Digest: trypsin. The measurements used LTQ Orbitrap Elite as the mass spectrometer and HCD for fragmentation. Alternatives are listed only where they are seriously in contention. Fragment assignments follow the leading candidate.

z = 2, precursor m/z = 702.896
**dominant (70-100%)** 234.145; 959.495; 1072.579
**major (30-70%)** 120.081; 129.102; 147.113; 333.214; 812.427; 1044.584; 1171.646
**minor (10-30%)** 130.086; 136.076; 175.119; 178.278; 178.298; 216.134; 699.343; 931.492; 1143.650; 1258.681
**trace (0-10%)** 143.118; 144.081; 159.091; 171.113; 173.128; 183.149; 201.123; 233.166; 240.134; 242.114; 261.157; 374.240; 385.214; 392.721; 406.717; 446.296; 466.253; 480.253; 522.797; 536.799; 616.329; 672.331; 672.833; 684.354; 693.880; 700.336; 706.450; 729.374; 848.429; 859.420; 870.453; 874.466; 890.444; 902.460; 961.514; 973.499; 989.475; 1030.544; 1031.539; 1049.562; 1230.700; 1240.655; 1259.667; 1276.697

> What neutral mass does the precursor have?
1403.777 Da, from (m/z − 1.00728) × 2.

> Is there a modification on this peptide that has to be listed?
Negative.

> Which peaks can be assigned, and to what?
147.11 y1 +K | 234.15 y2 +S | 333.21 y3 +V | 446.30 y4 +I | 706.45 y6 +LF | 171.11 b2 +AV | 699.34 b6 | 812.43 b7 +L | 406.72 b7 2+ | 959.50 b8 +F | 480.25 b8 2+ | 1072.58 b9 +I | 1171.65 b10 +V | 1258.68 b11 +S | 129.10 y1-H2O | 130.09 y1-NH3 | 216.13 y2-H2O | 143.12 a2 | 1044.58 a9 | 1143.65 a10 | 233.17 LF-CO internal | 261.16 LF internal | 120.08 immonium F

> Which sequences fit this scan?
AVQREDLFIVSK, probability 0.99